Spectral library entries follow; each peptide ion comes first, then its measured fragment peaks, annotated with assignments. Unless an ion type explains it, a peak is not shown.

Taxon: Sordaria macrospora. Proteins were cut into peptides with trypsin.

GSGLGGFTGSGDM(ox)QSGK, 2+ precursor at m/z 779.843
<peaks>
	120.0810; 12.3 imm. F
	129.1024; 9.7 y(1)-H2O
	184.0715; 36.0 b(3)-H2O
	202.0819; 17.2 b(3)
	204.1345; 12.8 y(2)
	291.1665; 19.0 y(3)
	354.1766; 10.9 b(5)-H2O
	401.2162; 13.9 y(4)-H2O
	411.1976; 13.8 b(6)-H2O
	419.2242; 10.7 y(4)
	502.2621; 14.6 y(5)-CH4SO
	558.2675; 30.3 b(7)-H2O
	566.2596; 24.0 y(5)
	659.3156; 12.5 b(8)-H2O
	674.3125; 11.1 y(7)-CH4SO
	738.3083; 31.6 y(7)
	770.8346; 10.4 parent-H2O 2+
	818.3635; 43.7 y(9)-CH4SO
	825.3412; 31.5 y(8)
	882.3613; 97.8 y(9)
	919.4087; 50.1 y(10)-CH4SO
	965.3922; 10.0 y(10)-H2O
	983.4097; 100.0 y(10)
	1066.4740; 18.9 y(11)-CH4SO
	1123.5065; 22.2 y(12)-CH4SO
	1130.4750; 26.6 y(11)
	1180.5238; 46.5 y(13)-CH4SO
	1187.4979; 38.2 y(12)
	1226.5093; 11.8 y(13)-H2O
	1244.5225; 93.1 y(13)
</peaks>
Confidence: confident, 99%

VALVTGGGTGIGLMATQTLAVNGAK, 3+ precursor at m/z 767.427
<peaks>
	171.1129; 58.7 b(2)
	275.1712; 17.7 y(3)
	284.1966; 99.8 b(3)
	355.2712; 18.9 a(4)
	372.1868; 15.0 y(4)-NH3
	383.2661; 16.0 b(4)
	389.2140; 60.3 y(4)
	488.2835; 50.8 y(5)
	559.3197; 86.9 y(6)
	672.4036; 64.6 y(7)
	756.4203; 19.5 b(9)
	773.4527; 100.0 y(8)
	795.4356; 17.4 b(10)-H2O
	813.4440; 21.1 b(10)
	884.4883; 21.7 y(9)-NH3
	901.5092; 44.2 y(9)
	965.5283; 26.6 b(12)-H2O
	983.5547; 56.9 b(12)
	1002.5543; 93.0 y(10)
	1055.5774; 34.4 y(11)-H2O
	1073.5909; 79.5 y(11)
	1096.6278; 24.4 b(13)
	1186.6117; 24.9 y(12)-H2O
	1204.6273; 45.2 y(12)
	1374.7299; 28.1 y(14)
</peaks>
Confidence: confident, 99%

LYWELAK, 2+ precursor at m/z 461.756
<peaks>
	84.0811; 6.6 imm. K-NH3
	86.0967; 100.0 imm. L/I
	129.1022; 13.4 y(1)-H2O
	130.0861; 4.4 y(1)-NH3
	136.0755; 85.9 imm. Y
	147.1125; 13.7 y(1)
	159.0913; 14.5 imm. W
	200.1393; 3.6 y(2)-H2O
	201.1229; 1.5 y(2)-NH3
	218.1499; 17.7 y(2)
	249.1598; 68.1 a(2)
	277.1544; 6.7 b(2)
	288.1336; 2.0 WE-CO internal
	314.1727; 1.2 ELA internal
	316.1293; 18.2 WE internal
	322.1547; 1.5 YW-CO internal
	331.2345; 17.8 y(3)
	350.1494; 6.4 YW internal
	429.2130; 11.6 WEL internal
	442.2664; 2.0 y(4)-H2O
	479.1912; 7.6 YWE internal
	500.2476; 3.8 WELA internal
	592.2703; 1.3 b(4)
	629.3290; 1.6 y(5)-NH3
	646.3553; 47.9 y(5)
	809.4187; 13.7 y(6)
</peaks>
Confidence: confident, 99%

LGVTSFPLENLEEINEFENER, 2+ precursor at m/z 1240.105
<peaks>
	175.1189; 4.0 y(1)
	258.1450; 4.5 GVT internal
	340.1868; 4.2 PLE internal
	418.2031; 5.5 y(3)
	454.2266; 3.7 PLEN internal
	547.2476; 6.6 y(4)
	567.3154; 5.1 PLENL internal
	577.3314; 3.5 a(6)
	587.3180; 10.6 b(6)-H2O
	605.3325; 4.3 b(6)
	694.3169; 10.0 y(5)
	823.3557; 5.9 y(6)
	937.4010; 18.4 y(7)
	1050.4862; 13.9 y(8)
	1179.5308; 11.7 y(9)
	1308.5701; 24.0 y(10)
	1421.6564; 10.3 y(11)
	1535.6945; 19.7 y(12)
	1647.6934; 3.4 y(13)-NH3
	1664.7612; 6.7 y(13)
	1856.8623; 10.2 y(15)-H2O
	1874.8695; 100.0 y(15)
	2021.9346; 8.4 y(16)
	2108.9888; 6.0 y(17)
</peaks>
Confidence: confident, 99%

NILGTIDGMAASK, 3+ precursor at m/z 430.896
<peaks>
	104.0531; 29.5 imm. M
	129.1022; 21.6 y(1)-H2O
	130.0865; 9.1 y(1)-NH3
	147.1131; 20.7 y(1)
	200.1395; 100.0 a(2)
	201.1234; 33.0 ID-CO internal
	216.1338; 13.8 y(2)-H2O
	228.1344; 62.4 b(2)
	229.1174; 10.1 ID internal
	234.1448; 48.7 y(2)
	304.0966; 8.9 DGM internal
	305.1811; 43.1 y(3)
	341.2188; 23.1 b(3)
	375.1334; 9.7 DGMA internal
	376.2195; 91.7 y(4)
	471.2932; 8.9 a(5)
	481.2809; 20.3 b(5)-H2O
	482.2650; 10.3 b(5)-NH3
	499.2866; 18.5 b(5)
	507.2594; 16.3 y(5)
	564.2819; 56.1 y(6)
	661.3014; 19.8 y(7)-H2O
	679.3075; 80.9 y(7)
</peaks>
Confidence: confident, 99%